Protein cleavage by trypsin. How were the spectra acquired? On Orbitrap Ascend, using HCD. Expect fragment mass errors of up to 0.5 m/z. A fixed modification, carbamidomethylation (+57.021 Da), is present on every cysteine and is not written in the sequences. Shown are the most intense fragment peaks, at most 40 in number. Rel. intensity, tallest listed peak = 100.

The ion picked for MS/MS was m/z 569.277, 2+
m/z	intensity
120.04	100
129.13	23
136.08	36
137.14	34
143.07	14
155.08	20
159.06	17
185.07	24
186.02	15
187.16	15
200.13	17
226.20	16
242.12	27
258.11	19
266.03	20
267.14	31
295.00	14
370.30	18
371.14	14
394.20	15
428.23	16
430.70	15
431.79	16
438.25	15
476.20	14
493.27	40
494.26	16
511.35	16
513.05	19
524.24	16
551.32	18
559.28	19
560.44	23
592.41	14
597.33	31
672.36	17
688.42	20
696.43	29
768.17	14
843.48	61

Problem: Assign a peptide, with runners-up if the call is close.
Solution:
  FFGNLMDASK(+8) 99%

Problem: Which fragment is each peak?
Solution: y_1 (155.08), y_2 (242.12), a_2 (267.14), b_2 (295.00), y_4 (428.23), a_4 (438.25), a_5 (551.32), y_5 (559.28), p-H2O++ (560.44), y_6 (672.36), y_8 (843.48)

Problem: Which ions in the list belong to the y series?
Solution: y1, y2, y4, y5, y6 and y8.

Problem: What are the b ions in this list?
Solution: b2.

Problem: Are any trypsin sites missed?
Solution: There are none.

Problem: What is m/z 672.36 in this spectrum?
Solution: Peak at m/z 672.36, assigned y_6: the last 6 residues (LMDASK), charge 1+.